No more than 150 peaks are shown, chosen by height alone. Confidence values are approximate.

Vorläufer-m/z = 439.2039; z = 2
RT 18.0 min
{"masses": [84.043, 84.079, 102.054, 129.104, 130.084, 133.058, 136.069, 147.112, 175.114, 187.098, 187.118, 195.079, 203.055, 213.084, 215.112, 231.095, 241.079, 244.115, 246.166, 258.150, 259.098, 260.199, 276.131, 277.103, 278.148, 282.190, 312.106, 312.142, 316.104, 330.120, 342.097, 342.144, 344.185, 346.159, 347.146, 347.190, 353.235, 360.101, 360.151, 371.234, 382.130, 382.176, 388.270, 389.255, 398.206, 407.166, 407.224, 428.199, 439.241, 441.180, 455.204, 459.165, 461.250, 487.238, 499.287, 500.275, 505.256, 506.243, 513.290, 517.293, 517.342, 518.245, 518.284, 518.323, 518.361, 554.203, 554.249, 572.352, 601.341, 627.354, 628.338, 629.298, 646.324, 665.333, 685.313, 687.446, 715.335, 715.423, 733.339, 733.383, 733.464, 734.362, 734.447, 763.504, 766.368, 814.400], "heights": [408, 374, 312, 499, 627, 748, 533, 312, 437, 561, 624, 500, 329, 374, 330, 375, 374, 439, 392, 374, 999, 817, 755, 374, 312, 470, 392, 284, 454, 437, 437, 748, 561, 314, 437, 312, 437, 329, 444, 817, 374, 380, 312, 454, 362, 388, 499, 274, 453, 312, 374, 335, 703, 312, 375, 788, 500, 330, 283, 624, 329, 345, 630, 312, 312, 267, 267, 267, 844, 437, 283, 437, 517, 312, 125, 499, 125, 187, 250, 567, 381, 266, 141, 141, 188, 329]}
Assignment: (-17.03)-QTM(+15.99)EELK [secure]
Monoisotopic mass: 876.3899 Da
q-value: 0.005
Stretches of unproven order: none
What each peak is:
mz,ion
260.199,y(2)+
371.234,y(3)-H2O+
500.275,y(4)-H2O+
518.284,y(4)+
130.084,y(1)-NH3+
195.079,b(2)-H2O+
129.104,y(1)-H2O+
389.255,y(3)+
84.043,a(1)+
84.079,imm K-NH3
213.084,b(2)+
102.054,imm E
147.112,y(1)+
665.333,y(5)+
554.203,b(5)-CH4SO+
766.368,y(6)+

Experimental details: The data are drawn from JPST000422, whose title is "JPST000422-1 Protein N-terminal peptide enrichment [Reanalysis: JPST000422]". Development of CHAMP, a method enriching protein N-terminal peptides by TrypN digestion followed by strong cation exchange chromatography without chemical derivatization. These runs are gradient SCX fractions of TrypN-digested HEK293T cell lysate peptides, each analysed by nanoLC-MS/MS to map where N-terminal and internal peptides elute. HEK293T lysate in PTS buffer, TrypN digestion, SDB StageTip desalting; SCX HPLC (BioIEX) KCl gradient at pH 2.6, 1-min fractions; C18 nanoLC-MS/MS on Orbitrap Fusion Lumos, HCD top10. Sample conditions: run type: fraction series; organism: Homo sapiens; strain: HEK293T; material: cells; extract: TrypN digest, SCX salt gradient fractionation; fraction: SCX fraction 5. The sample was digested using trypsin. The spectra were recorded on Orbitrap Fusion Lumos.